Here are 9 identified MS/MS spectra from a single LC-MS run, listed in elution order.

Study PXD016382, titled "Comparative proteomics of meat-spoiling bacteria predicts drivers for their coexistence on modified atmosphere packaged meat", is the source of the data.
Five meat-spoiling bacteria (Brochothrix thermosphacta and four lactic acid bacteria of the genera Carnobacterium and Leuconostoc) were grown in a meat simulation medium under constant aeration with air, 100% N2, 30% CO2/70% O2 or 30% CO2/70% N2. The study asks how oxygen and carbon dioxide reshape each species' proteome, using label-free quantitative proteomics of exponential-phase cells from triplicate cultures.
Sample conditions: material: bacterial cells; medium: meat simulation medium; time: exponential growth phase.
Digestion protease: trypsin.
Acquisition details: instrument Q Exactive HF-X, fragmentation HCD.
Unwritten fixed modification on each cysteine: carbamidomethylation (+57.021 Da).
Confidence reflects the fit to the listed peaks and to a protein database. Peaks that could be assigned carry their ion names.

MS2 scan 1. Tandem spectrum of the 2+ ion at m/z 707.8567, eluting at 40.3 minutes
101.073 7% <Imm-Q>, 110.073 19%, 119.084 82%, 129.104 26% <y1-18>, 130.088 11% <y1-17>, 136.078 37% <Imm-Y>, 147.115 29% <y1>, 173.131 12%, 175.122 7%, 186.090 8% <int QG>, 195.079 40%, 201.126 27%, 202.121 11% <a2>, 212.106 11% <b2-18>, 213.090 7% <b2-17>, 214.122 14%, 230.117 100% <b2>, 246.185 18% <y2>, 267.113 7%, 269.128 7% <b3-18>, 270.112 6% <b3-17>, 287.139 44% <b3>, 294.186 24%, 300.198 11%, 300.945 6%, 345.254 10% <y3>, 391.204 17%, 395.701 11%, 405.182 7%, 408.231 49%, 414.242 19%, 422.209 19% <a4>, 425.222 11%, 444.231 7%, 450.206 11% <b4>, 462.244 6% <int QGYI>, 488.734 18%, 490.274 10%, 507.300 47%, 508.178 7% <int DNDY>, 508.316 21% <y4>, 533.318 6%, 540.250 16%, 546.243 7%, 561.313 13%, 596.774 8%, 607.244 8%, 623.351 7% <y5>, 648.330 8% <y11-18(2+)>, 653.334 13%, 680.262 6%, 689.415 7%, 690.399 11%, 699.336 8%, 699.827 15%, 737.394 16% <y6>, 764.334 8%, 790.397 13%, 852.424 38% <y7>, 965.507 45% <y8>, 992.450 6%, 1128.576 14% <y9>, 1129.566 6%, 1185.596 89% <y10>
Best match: TQGYIDNDYVVK
Chance of being right: 99%
Next best: n/a
Calculated mass: 1413.6776 Da; Intensity explained: 51%; Stretches of unproven order: T1-Q2

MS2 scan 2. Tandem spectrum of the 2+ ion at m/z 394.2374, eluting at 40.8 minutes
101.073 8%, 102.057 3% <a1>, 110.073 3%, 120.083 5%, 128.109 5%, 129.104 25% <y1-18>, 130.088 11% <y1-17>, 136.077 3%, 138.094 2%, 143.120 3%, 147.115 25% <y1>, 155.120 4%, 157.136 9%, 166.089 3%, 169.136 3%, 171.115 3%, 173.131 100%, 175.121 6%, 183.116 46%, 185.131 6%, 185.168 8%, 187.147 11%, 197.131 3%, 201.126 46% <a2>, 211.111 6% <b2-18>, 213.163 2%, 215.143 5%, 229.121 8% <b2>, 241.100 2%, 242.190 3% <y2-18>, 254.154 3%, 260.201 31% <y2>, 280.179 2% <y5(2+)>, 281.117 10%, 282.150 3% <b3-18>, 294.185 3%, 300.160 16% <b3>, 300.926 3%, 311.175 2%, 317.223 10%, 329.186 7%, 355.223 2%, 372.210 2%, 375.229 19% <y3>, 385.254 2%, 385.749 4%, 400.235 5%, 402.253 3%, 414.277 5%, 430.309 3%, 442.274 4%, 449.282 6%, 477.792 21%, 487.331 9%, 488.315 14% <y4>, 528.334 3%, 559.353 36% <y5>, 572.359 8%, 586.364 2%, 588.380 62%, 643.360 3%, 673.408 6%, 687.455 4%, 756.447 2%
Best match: EVALDIK
Chance of being right: 99%
Next best: n/a
Calculated mass: 786.4487 Da; Intensity explained: 36%; Stretches of unproven order: E1-V2
Likely also present: LVTLLDKPAGR, 3+, precursor 394.92. Ions: y1 175.121, b2 213.163, y4 400.235, y5 528.334, y6 643.360, y7 756.447

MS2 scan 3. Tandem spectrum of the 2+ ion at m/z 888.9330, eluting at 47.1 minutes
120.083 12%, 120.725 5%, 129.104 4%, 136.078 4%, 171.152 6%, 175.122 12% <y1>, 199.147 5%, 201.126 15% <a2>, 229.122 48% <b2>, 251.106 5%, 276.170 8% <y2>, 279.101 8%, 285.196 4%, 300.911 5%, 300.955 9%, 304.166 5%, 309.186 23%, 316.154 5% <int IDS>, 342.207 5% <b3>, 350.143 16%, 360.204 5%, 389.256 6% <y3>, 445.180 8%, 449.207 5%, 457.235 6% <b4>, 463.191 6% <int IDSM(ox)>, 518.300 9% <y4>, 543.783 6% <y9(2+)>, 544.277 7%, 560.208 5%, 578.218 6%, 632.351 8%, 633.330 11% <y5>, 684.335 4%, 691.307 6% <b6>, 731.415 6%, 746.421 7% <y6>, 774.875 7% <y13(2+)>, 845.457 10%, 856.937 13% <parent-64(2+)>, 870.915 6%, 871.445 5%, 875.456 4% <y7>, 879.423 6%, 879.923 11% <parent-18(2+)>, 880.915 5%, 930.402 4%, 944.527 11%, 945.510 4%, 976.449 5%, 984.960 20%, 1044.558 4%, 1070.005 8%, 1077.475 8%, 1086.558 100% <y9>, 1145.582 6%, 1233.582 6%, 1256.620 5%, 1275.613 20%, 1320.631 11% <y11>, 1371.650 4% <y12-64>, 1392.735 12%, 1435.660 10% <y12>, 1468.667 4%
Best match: VEIDSM(ox)PNELDEITR
Chance of being right: 99%
Next best: n/a
Calculated mass: 1775.8247 Da; Intensity explained: 50%; Protein match: Chaperone protein ClpB (clpB, A0A2X0QM83); Stretches of unproven order: V1-E2, S5-M6, P7-N8

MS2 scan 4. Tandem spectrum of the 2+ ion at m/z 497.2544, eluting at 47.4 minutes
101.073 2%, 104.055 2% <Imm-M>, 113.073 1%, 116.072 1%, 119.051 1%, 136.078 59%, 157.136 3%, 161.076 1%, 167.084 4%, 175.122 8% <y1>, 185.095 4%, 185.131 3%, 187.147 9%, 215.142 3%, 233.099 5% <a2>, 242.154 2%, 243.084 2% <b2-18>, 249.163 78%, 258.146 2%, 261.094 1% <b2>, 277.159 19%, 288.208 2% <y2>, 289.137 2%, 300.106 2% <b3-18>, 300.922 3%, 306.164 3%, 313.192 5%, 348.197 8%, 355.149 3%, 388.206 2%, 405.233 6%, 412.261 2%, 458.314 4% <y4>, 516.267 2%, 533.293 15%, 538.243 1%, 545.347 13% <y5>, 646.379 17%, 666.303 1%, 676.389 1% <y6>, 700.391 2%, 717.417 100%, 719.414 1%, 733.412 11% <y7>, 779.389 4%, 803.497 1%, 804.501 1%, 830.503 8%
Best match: EMGMSGLLR
Chance of being right: 90%
Next best: n/a
Calculated mass: 992.4783 Da; Intensity explained: 12%; Protein match: Octanoyl-[GcvH]:protein N-octanoyltransferase (lipL, A0A2X0QNN1); Stretches of unproven order: E1-M2, G6-L7
Likely also present: YIALQVMR, 2+, precursor 497.29. Ions: b2 277.159, y2 306.164, b3 348.197, y3 405.233, y4 533.293, y5 646.379, y6 717.417, y7 830.503

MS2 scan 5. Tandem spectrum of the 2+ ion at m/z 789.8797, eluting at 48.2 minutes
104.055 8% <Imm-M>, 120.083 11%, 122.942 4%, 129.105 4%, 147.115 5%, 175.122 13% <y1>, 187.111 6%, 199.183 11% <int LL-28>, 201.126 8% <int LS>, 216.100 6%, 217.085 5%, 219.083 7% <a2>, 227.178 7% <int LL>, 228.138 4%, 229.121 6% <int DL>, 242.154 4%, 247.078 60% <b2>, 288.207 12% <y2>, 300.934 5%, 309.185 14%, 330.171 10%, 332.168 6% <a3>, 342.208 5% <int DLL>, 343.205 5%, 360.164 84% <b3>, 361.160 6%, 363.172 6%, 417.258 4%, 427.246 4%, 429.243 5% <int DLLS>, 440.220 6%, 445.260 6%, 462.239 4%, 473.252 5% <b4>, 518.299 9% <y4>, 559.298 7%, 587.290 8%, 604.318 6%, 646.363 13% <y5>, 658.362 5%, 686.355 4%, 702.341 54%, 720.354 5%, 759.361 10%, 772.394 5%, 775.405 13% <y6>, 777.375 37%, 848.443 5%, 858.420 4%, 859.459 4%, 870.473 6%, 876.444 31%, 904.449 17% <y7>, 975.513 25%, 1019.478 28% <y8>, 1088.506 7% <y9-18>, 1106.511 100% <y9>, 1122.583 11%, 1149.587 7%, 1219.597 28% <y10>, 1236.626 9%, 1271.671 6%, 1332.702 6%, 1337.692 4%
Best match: MDLLSDEEQTEIR
Chance of being right: 99%
Next best: n/a
Calculated mass: 1577.7243 Da; Intensity explained: 55%; Protein match: Small ribosomal subunit biogenesis GTPase RsgA (rsgA, A0A1D2LHF2); Stretches of unproven order: M1-D2, T10-E11

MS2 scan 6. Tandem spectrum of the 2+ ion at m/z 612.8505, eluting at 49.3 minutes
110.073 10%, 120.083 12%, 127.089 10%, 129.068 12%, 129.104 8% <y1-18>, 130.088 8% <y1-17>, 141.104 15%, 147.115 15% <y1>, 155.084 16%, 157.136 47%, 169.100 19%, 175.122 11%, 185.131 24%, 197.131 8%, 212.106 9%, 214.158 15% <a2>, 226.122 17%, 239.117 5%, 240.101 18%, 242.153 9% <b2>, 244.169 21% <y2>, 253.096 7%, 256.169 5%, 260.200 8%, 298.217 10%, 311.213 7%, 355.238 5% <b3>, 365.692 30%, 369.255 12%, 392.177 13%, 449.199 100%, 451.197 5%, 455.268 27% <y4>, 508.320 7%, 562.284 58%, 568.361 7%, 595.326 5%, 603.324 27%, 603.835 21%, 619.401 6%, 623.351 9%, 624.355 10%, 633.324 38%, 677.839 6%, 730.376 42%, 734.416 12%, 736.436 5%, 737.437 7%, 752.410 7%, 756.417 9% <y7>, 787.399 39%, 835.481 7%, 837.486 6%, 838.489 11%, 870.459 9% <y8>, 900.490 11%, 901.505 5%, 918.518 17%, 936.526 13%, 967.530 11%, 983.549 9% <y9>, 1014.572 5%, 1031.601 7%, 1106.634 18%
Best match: QLLNGMIPNPK
Chance of being right: 99%
Next best: n/a
Calculated mass: 1223.6696 Da; Intensity explained: 14%; Protein match: Uncharacterized protein (BTBSAS_10283, A0A2X0PXS6); Stretches of unproven order: Q1-L2, G5-I7, P8-N9
Likely also present: AIIAIHDTTLGPALGGCR, 3+, precursor 612.68. Ions: y1 175.122, b2 185.131, b3 298.217, b4 369.255, y3 392.177, y4 449.199, y5 562.284, b6 619.401, y6 633.324, y7 730.376, y8 787.399, b8 835.481, y9 900.490, b9 936.526, b11 1106.634

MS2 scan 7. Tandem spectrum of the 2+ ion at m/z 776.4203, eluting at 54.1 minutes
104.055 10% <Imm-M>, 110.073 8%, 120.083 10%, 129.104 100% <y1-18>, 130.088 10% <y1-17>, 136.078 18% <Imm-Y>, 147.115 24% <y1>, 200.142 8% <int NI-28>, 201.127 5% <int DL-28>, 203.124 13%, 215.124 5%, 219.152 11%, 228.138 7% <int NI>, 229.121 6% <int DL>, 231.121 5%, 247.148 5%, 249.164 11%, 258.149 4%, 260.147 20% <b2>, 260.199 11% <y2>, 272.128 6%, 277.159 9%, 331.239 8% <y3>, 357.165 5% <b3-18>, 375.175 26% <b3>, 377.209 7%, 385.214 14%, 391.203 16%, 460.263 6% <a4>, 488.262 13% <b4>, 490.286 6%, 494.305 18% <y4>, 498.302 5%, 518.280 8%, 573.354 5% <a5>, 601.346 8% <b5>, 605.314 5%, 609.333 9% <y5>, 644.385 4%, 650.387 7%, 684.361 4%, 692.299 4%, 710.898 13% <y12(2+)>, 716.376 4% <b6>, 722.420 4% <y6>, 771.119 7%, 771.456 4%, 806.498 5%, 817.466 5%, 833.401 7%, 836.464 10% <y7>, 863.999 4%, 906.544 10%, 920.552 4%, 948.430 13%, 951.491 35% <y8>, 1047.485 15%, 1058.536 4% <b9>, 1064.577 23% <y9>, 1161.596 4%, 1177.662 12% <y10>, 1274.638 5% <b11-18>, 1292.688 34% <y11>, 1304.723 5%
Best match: MKDLIDNIDYALK
Chance of being right: 99%
Next best: n/a
Calculated mass: 1550.8014 Da; Intensity explained: 65%; Protein match: DUF262 domain-containing protein (CNY62_09885, A0A291KHV5); Stretches of unproven order: none

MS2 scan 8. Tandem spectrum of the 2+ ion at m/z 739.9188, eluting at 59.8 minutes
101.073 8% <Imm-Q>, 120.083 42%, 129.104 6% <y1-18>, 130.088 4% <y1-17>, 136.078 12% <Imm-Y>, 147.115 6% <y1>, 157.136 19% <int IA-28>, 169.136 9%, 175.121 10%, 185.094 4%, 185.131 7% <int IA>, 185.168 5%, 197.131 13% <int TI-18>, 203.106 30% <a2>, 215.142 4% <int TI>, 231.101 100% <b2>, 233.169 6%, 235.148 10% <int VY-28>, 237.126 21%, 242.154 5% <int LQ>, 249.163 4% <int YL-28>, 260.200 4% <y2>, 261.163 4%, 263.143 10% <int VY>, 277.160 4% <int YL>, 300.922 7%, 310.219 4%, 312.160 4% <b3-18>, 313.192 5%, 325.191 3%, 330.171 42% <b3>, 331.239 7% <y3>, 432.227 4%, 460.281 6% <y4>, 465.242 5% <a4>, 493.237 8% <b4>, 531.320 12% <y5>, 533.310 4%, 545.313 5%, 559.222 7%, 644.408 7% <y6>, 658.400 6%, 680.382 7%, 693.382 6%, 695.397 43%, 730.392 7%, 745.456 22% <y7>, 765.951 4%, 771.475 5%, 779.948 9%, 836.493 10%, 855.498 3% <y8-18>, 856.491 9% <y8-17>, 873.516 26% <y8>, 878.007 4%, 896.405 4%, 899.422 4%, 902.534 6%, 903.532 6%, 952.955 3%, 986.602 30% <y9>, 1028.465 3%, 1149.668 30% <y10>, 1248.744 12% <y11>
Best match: TEVYLQTIAEALK
Chance of being right: 99%
Next best: n/a
Calculated mass: 1477.8028 Da; Intensity explained: 64%; Protein match: Replication restart protein PriA (priA, A0A1D2LDI7); Stretches of unproven order: T1-E2

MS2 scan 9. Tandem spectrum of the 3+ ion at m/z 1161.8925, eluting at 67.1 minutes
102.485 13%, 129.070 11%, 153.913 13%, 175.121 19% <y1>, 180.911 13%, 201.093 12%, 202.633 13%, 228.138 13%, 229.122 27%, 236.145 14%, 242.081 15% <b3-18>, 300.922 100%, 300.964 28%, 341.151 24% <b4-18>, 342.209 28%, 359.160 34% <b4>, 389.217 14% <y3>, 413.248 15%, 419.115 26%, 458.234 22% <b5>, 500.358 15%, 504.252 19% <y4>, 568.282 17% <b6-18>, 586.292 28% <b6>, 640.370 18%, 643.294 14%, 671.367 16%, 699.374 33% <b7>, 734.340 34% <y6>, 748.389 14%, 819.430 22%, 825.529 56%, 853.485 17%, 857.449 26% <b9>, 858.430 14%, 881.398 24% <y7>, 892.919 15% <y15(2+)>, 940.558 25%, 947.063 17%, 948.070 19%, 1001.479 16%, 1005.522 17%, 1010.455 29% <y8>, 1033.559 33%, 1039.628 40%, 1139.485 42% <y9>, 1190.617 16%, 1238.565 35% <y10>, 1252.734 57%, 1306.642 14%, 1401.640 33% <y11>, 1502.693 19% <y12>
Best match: DGSVVQIGTPEEILM(ox)NPANTYVEEFTEDVDR
Chance of being right: 99%
Next best: n/a
Calculated mass: 3482.6035 Da; Intensity explained: 39%; Protein match: Quaternary amine transport ATP-binding protein (opuAA, A0A1D2KA31); Stretches of unproven order: D1-V4, G8-T9, P10-N16, P17-N19, T26-E27, V29-D30